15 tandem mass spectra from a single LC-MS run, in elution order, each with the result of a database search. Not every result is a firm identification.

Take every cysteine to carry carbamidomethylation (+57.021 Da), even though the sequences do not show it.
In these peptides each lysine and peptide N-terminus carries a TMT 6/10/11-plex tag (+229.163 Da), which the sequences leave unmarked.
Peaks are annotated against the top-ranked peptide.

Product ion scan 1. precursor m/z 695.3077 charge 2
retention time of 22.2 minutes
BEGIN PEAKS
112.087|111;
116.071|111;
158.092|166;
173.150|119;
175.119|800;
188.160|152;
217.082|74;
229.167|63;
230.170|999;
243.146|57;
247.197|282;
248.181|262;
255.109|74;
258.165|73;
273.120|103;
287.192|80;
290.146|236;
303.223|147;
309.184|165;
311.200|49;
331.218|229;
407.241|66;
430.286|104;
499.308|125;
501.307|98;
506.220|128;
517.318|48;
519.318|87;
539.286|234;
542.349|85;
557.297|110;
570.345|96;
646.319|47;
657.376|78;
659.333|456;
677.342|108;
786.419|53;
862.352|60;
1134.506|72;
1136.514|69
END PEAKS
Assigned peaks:
imm. R-NH3 112.087
y_1-NH3+ 158.092
y_1+ 175.119
cleaved tag 230.170
y_2-NH3+ 273.120
y_2+ 290.146
a_1+ 303.223
b_1+ 331.218
b_2+ 430.286
b_3-H2O+ 499.308
y_4+ 506.220
b_3+ 517.318
b_4-H2O+ 570.345
p-H3PO4++ 646.319
b_5-H3PO4+ 657.376
b_6-H3PO4+ 786.419
y_8-H3PO4+ 862.352
Assignment: TVSAS[Phospho]ESEDR (0.55); else TVS[Phospho]ASESEDR (0.45)
Too few site-determining ions to place the modification firmly.

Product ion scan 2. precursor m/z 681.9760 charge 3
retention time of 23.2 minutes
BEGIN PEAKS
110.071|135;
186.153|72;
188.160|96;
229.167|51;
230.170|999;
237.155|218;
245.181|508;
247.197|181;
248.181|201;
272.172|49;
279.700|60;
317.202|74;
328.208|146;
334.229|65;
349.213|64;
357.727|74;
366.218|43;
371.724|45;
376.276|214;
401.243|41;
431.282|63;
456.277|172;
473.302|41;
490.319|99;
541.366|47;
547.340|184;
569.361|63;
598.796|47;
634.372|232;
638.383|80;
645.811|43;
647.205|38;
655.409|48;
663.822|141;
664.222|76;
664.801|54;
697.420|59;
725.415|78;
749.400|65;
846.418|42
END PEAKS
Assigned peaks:
cleaved tag 230.170
b_2++ 237.155
b_1+ 317.202
b_4-H3PO4++ 328.208
b_5-H3PO4++ 371.724
y_1+ 376.276
b_2-NH3+ 456.277
b_2+ 473.302
y_2+ 490.319
y_3+ 547.340
b_3-NH3+ 569.361
y_4+ 634.372
b_4-H3PO4+ 655.409
y_5+ 749.400
y_6-NH3+ 846.418
Assignment: SRLS[Phospho]SS[Phospho]SSNDSGNK (0.35); else SRLS[Phospho]SSS[Phospho]SNDSGNK (0.30); else SRLS[Phospho]SSSS[Phospho]NDSGNK (0.25)
Too few site-determining ions to place the modification firmly.

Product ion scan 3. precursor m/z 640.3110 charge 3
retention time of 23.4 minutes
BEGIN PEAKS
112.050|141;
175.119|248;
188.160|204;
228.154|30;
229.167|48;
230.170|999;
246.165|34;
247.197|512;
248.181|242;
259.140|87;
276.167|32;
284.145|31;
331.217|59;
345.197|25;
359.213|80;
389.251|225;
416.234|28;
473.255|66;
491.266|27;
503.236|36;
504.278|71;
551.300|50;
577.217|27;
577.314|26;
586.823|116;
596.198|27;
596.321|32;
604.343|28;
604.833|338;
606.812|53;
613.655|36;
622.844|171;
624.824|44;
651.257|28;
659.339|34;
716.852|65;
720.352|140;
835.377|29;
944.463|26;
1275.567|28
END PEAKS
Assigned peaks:
y_1+ 175.119
cleaved tag 230.170
y_2-NH3+ 259.140
y_2+ 276.167
a_1+ 331.217
b_1+ 359.213
y_3+ 389.251
b_2+ 416.234
b_3+ 473.255
y_4+ 504.278
b_7-H3PO4++ 551.300
b_9-H3PO4++ 659.339
b_10-H3PO4++ 716.852
y_6+ 720.352
y_7+ 835.377
Assignment: EGGSKS[Phospho]DSEDITR (0.55); else EGGS[Phospho]KSDSEDITR (0.40)
Too few site-determining ions to place the modification firmly.

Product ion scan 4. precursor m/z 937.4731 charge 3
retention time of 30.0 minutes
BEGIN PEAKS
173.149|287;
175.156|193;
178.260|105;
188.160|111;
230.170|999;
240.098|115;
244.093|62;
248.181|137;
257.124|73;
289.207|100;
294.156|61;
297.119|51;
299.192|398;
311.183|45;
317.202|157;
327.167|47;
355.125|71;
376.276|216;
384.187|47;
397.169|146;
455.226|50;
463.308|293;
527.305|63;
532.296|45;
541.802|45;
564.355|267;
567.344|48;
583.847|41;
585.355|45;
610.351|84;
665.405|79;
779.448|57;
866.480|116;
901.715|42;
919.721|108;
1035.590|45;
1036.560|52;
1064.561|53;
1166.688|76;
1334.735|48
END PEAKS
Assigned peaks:
cleaved tag 230.170
internal-QGA 257.124
internal-PGR 311.183
internal-PTQ 327.167
y_1+ 376.276
internal-PTQG 384.187
b_1+ 397.169
internal-PTQGA 455.226
y_2+ 463.308
b_9-H3PO4++ 532.296
y_3+ 564.355
y_4+ 665.405
y_5+ 779.448
y_6+ 866.480
Assignment: S[Phospho]PGRPTQGALGEQQDLSNTTSK (0.60); else SPGRPT[Phospho]QGALGEQQDLSNTTSK (0.25)
Too few site-determining ions to place the modification firmly.

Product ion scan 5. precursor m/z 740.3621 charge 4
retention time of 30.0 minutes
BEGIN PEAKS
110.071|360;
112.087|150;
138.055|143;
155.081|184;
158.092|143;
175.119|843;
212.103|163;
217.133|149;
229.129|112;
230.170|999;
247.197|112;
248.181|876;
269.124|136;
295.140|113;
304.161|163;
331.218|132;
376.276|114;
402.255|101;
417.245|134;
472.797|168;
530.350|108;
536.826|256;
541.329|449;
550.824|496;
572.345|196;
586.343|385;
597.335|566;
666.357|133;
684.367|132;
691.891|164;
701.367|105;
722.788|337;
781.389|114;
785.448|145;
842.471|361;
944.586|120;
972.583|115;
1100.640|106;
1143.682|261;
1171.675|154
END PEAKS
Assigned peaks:
imm. R-NH3 112.087
y_1-NH3+ 158.092
y_1+ 175.119
internal-PGG 212.103
cleaved tag 230.170
y_2+ 304.161
b_1+ 331.218
b_2+ 402.255
y_3+ 417.245
b_3-NH3+ 541.329
b_8++ 550.824
b_9++ 586.343
y_5-CH4SO+ 597.335
b_12++ 691.891
b_5-NH3+ 785.448
b_6-NH3+ 842.471
a_7+ 944.586
b_7+ 972.583
b_8+ 1100.640
a_9+ 1143.682
b_9+ 1171.675
Assignment: TARPFGIQAPGGTSQM[Oxidation]ERS[Phospho]PM[Oxidation]LER (0.55); else TARPFGIQAPGGTS[Phospho]QM[Oxidation]ERSPM[Oxidation]LER (0.20); else TARPFGIQAPGGT[Phospho]SQM[Oxidation]ERSPM[Oxidation]LER (0.15)
Too few site-determining ions to place the modification firmly.

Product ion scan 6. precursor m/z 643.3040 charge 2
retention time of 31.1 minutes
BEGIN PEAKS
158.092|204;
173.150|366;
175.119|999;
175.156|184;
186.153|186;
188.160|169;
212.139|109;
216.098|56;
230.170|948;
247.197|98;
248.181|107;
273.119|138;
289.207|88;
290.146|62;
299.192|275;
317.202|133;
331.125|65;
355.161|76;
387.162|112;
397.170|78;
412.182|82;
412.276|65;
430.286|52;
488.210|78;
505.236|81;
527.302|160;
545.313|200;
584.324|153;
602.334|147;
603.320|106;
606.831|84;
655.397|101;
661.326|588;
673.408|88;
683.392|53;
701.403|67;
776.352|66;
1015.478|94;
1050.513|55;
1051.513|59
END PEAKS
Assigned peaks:
y_1-NH3+ 158.092
y_1+ 175.119
internal-TN 216.098
cleaved tag 230.170
y_2-NH3+ 273.119
y_2+ 290.146
internal-TND 331.125
y_3-NH3+ 387.162
b_1+ 397.170
b_2-H3PO4+ 412.276
y_4-NH3+ 488.210
y_4+ 505.236
b_3-H3PO4+ 527.302
b_4-H3PO4+ 584.324
y_6+ 661.326
b_5-H3PO4+ 683.392
y_7+ 776.352
Assignment: S[Phospho]LDGVTNDR (0.99)
Calculated mass: 1284.5914 Da
Precursor error: +1.6 ppm
Matched intensity: 57%

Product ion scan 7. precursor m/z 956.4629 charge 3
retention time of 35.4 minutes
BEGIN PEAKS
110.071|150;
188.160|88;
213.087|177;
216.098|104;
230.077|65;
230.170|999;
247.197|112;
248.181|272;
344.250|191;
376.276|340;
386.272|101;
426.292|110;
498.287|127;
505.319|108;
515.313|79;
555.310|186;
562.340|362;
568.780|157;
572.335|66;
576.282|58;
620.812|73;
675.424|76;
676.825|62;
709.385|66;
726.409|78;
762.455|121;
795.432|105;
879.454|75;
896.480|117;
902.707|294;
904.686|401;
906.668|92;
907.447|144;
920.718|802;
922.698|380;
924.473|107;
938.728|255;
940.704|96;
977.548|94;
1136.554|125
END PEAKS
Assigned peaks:
internal-SGA 216.098
internal-DGG 230.077
cleaved tag 230.170
y_1+ 376.276
b_1+ 386.272
b_2-NH3+ 498.287
y_2+ 505.319
b_2+ 515.313
b_3-NH3+ 555.310
y_3+ 562.340
b_9-H3PO4++ 568.780
b_3+ 572.335
y_4+ 675.424
b_5-NH3+ 709.385
b_5+ 726.409
y_5+ 762.455
b_6-H3PO4+ 795.432
b_7-H3PO4+ 924.473
y_8+ 977.548
b_9-H3PO4+ 1136.554
Assignment: REGPGS[Phospho]EPDSQVDGGLSGASLGEK (0.99)
Calculated mass: 2866.3752 Da
Precursor error: -2.9 ppm
Matched intensity: 47%

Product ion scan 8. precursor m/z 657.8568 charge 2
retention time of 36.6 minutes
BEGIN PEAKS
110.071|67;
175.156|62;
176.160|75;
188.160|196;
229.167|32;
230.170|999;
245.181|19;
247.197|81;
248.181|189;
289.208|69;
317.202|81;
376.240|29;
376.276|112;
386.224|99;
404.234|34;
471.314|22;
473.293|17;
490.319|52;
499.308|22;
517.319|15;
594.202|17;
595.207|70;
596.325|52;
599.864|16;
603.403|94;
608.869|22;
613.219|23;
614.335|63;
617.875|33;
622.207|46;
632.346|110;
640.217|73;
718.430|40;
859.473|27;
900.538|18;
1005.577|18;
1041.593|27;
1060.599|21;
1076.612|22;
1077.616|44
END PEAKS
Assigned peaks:
cleaved tag 230.170
a_1+ 289.208
b_1+ 317.202
y_1+ 376.276
b_2-H3PO4+ 386.224
y_2-NH3+ 473.293
y_2+ 490.319
y_3+ 603.403
p-H3PO4++ 608.869
b_4-H3PO4+ 614.335
y_6-H3PO4+ 900.538
Assignment: SS[Phospho]DLINK (0.65); else SS[Phospho]LDINK (0.30)
The peaks leave doubt about the order of one residue pair.

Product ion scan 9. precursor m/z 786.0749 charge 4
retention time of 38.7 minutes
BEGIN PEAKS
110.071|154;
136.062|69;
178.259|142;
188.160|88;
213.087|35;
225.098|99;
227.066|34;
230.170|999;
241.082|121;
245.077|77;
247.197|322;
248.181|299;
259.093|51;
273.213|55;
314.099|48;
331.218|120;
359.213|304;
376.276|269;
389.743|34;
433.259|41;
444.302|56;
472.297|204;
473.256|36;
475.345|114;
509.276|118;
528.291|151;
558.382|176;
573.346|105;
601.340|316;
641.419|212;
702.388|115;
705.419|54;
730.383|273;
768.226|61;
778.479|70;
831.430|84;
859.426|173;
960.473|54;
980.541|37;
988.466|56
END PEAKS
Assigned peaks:
imm. H 110.071
cleaved tag 230.170
a_1+ 331.218
b_1+ 359.213
y_1+ 376.276
a_2+ 444.302
b_2+ 472.297
y_2+ 475.345
y_3-CH4SO+ 558.382
a_3+ 573.346
b_3+ 601.340
a_4+ 702.388
y_4-H3PO4+ 705.419
b_4+ 730.383
a_5+ 831.430
b_5+ 859.426
a_6+ 960.473
b_6+ 988.466
Assignment: ELEEEEENSDEDELDS[Phospho]HT[Phospho]M[Oxidation]VK (0.45); else ELEEEEENS[Phospho]DEDELDSHT[Phospho]M[Oxidation]VK (0.35); else ELEEEEENS[Phospho]DEDELDS[Phospho]HTM[Oxidation]VK (0.05)
Too few site-determining ions to place the modification firmly.

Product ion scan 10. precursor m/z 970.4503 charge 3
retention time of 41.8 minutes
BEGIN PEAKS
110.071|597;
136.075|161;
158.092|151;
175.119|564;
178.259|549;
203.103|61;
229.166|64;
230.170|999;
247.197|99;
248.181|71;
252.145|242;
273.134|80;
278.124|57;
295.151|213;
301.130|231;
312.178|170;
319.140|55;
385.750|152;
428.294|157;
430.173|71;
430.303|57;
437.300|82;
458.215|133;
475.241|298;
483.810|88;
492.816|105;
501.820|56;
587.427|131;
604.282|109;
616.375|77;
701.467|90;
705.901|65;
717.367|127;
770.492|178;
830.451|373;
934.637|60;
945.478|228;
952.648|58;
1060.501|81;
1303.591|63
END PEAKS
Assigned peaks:
imm. H 110.071
imm. Y 136.075
y_1-NH3+ 158.092
y_1+ 175.119
cleaved tag 230.170
internal-YH-CO 273.134
y_2-NH3+ 295.151
internal-YH 301.130
y_2+ 312.178
b_3-H3PO4++ 385.750
internal-EYH 430.173
y_3-NH3+ 458.215
y_3+ 475.241
b_5-H3PO4++ 492.816
b_1+ 587.427
y_4+ 604.282
b_2+ 701.467
y_5+ 717.367
b_3-H3PO4+ 770.492
y_6+ 830.451
y_7+ 945.478
y_8+ 1060.501
y_10+ 1303.591
Assignment: KNS[Phospho]ITEIS[Phospho]DNEDDLLEYHR (0.95)
Calculated mass: 2908.3299 Da
Precursor error: -0.3 ppm
Matched intensity: 74%

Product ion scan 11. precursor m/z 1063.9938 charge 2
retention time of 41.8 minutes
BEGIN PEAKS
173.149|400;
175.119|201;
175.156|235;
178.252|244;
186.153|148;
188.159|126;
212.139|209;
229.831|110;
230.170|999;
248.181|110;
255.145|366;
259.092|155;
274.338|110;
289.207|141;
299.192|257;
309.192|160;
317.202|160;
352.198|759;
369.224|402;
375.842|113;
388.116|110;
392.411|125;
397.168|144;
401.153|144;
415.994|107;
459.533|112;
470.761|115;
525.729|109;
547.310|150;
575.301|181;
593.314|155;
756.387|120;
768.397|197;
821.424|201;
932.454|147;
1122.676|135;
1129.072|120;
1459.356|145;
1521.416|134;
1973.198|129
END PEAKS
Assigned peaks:
y_1+ 175.119
cleaved tag 230.170
y_2-NH3+ 255.145
a_1+ 289.207
b_1+ 317.202
y_3-NH3+ 352.198
y_3+ 369.224
b_3-H2O+ 575.301
b_3+ 593.314
y_7+ 768.397
b_5+ 821.424
b_6-H2O+ 932.454
Assignment: SFEVEEVET[Phospho]PNSTPPR (0.70); else S[Phospho]FEVEEVETPNSTPPR (0.15)
Too few site-determining ions to place the modification firmly.

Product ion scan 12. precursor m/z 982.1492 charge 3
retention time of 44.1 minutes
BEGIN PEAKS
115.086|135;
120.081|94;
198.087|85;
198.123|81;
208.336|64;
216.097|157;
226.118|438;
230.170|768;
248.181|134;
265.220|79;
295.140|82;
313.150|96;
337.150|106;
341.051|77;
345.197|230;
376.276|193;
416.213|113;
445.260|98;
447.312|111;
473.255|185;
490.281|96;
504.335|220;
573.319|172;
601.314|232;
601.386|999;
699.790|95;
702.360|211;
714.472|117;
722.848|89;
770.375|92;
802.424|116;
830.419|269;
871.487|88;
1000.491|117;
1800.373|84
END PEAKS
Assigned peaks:
imm. F 120.081
internal-QS-H2O 198.087
internal-PQ-CO 198.123
internal-QS 216.097
internal-PQ 226.118
cleaved tag 230.170
internal-PQS-H2O 295.140
internal-PQS 313.150
b_1+ 345.197
y_1+ 376.276
internal-SSQL 416.213
a_2+ 445.260
y_2+ 447.312
b_2+ 473.255
y_3+ 504.335
a_3+ 573.319
b_3+ 601.314
y_4+ 601.386
b_4+ 702.360
y_5+ 714.472
a_5+ 802.424
b_5+ 830.419
b_7-H3PO4+ 1000.491
Assignment: DQQTQTS[Phospho]FSEEPQSSQLLPGAK (0.30); else DQQTQT[Phospho]SFSEEPQSSQLLPGAK (0.20); else DQQTQTSFS[Phospho]EEPQSSQLLPGAK (0.15); else DQQTQTSFSEEPQSS[Phospho]QLLPGAK (0.15)
Too few site-determining ions to place the modification firmly.

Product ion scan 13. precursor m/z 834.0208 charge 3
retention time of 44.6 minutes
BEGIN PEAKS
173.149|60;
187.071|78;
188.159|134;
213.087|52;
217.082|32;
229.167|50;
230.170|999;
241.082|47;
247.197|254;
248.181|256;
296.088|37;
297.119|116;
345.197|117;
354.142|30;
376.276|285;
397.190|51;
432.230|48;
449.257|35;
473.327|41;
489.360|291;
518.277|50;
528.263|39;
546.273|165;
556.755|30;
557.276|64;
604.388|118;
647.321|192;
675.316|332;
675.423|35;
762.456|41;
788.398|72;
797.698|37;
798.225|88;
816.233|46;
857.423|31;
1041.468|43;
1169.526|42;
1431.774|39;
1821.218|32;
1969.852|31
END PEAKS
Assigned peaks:
cleaved tag 230.170
b_1+ 345.197
y_1+ 376.276
b_2+ 432.230
y_2+ 489.360
a_3+ 518.277
b_3-H2O+ 528.263
b_3+ 546.273
y_3+ 604.388
a_4+ 647.321
b_4+ 675.316
y_4+ 675.423
y_5+ 762.456
b_5+ 788.398
b_6-H3PO4+ 857.423
Assignment: DSNELS[Phospho]DS[Phospho]AGEEDSADLK (0.95)
Calculated mass: 2499.0345 Da
Precursor error: +2.4 ppm
Matched intensity: 62%

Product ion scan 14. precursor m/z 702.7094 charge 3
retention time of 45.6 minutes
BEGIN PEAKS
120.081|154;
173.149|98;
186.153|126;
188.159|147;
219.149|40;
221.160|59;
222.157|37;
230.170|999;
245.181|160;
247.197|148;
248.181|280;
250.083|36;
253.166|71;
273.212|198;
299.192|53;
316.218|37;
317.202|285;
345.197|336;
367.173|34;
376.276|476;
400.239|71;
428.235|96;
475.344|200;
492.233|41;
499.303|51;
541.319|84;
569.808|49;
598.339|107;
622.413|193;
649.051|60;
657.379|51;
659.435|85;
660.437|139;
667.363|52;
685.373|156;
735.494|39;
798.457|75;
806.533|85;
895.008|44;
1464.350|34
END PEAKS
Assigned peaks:
imm. F 120.081
cleaved tag 230.170
a_1+ 317.202
b_1+ 345.197
y_1+ 376.276
b_2-CH4SO+ 428.235
y_2+ 475.344
b_2+ 492.233
b_3-CH4SO+ 541.319
b_4-CH4SO+ 598.339
y_3+ 622.413
y_4+ 735.494
y_5+ 806.533
Assignment: DM[Oxidation]LGS[Phospho]LRDSALFVK (0.50); else DM[Oxidation]LGSLRDS[Phospho]ALFVK (0.45)
Too few site-determining ions to place the modification firmly.

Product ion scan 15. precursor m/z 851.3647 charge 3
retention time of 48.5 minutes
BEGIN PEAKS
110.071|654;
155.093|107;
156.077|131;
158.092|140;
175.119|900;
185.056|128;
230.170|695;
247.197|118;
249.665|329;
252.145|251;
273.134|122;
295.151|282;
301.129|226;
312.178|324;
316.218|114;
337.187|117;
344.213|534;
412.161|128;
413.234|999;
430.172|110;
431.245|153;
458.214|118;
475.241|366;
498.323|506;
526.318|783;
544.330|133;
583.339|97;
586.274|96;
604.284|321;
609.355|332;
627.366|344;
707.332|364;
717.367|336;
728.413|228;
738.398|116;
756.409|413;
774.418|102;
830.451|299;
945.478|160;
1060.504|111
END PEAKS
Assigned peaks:
imm. H 110.071
y_1-NH3+ 158.092
y_1+ 175.119
cleaved tag 230.170
internal-YH-CO 273.134
y_2-NH3+ 295.151
internal-YH 301.129
y_2+ 312.178
a_1+ 316.218
b_1+ 344.213
internal-EYH-H2O 412.161
b_2-H2O+ 413.234
internal-EYH 430.172
b_2+ 431.245
y_3-NH3+ 458.214
y_3+ 475.241
b_3-H2O+ 526.318
b_3+ 544.330
y_4-H2O+ 586.274
y_4+ 604.284
b_4-H3PO4+ 627.366
b_4-H2O+ 707.332
y_5+ 717.367
b_5-H3PO4+ 756.409
y_6+ 830.451
y_7+ 945.478
y_8+ 1060.504
Assignment: NSIT[Phospho]EIS[Phospho]DNEDDLLEYHR (0.85); else NS[Phospho]ITEIS[Phospho]DNEDDLLEYHR (0.10)
Too few site-determining ions to place the modification firmly.
Calculated mass: 2551.0720 Da
Precursor error: +0.1 ppm
Matched intensity: 78%

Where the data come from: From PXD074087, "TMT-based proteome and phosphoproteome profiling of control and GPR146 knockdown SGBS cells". The sample was taken from Homo sapiens. Recorded for this sample: strain: SGBS; material: preadipocyte cells; extract: TiO2-enriched phosphopeptides; multiplexed conditions: control and GPR146 knockdown, 3 replicates each. Peptides were generated by digestion with trypsin. The peptide ions were fragmented by HCD; the mass spectrometer was Orbitrap Fusion Lumos.